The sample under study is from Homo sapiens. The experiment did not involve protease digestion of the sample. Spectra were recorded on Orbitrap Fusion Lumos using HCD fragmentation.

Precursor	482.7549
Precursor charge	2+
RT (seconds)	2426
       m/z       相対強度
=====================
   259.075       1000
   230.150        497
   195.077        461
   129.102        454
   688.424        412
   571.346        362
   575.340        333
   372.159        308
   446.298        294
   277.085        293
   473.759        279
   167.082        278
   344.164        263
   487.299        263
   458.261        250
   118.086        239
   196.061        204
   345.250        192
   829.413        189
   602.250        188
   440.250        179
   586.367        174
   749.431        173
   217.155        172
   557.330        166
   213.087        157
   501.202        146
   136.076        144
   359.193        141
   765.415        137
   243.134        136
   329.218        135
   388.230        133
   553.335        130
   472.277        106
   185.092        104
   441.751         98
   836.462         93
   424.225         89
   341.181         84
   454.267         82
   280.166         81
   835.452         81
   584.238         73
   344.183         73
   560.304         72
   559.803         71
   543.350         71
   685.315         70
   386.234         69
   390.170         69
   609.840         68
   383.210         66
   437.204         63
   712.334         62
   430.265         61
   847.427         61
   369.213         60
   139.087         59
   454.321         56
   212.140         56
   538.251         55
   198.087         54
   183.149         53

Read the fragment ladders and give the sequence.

The precursor ion (m/z 482.7549, charge 2+) has a neutral mass of 963.495 Da.

y series, C-terminal end first, starting from the mass of water plus a proton (19.018):
y1 118.086: +99.068 = V
y2 217.155: +99.069 = V
y3 345.250: +128.095 = K
y4 446.298: +101.048 = T
y5 575.340: +129.042 = E
y6 688.424: +113.084 = L/I
y7 835.452: +147.028 = M(+15.99)
From the final y ion to the whole peptide (MH+): 129.05 = E

For the b series, read from the N-terminus and start from a proton (1.007):
b2 277.085: +276.078 = perhaps E + M(+15.99) (order unknown)
b3 390.170: +113.085 = L/I
b(n) 847.427: +457.257 = a stretch of undetermined residues
Spacing between the final b ion and MH+ minus water: 99.06 = V

The peptide matched here is EM(+15.99)IETKVV; its mass is calculated as 963.495 Da. The mass differences alone cannot distinguish L from I.

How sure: secure
Fragment annotation: 118.086 [y1], 213.087 [b2-CH4SO], 217.155 [y2], 259.075 [b2-H2O], 277.085 [b2], 329.218 [TKV internal], 341.181 [ETK-H2O internal], 344.183 [IET internal], 345.250 [y3], 359.193 [ETK internal], 372.159 [b3-H2O], 390.170 [b3], 446.298 [y4], 458.261 [ETKV internal], 472.277 [IETK internal], 501.202 [b4-H2O], 557.330 [y5-H2O], 575.340 [y5], 602.250 [b5-H2O], 688.424 [y6], 829.413 [b7-H2O], 835.452 [y7], 847.427 [b7]